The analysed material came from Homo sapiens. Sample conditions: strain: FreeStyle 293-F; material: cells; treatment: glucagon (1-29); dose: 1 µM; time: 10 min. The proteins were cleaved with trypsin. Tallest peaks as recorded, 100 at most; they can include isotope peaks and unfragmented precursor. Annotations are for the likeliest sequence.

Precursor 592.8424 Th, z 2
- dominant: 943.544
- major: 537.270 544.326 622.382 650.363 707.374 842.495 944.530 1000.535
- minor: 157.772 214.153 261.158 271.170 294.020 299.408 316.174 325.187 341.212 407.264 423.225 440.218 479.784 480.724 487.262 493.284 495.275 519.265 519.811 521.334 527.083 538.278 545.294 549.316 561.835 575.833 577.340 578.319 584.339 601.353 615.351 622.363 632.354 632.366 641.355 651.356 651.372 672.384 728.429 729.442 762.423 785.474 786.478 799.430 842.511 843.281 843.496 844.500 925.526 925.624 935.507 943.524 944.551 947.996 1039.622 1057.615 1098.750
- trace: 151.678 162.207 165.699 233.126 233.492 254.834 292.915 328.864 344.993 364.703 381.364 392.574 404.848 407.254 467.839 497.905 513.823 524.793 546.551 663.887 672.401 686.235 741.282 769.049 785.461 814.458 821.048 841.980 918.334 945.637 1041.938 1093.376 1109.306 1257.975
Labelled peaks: no ion series assigned
Peptide call: not identified
Precursor neutral mass: 1183.670 Da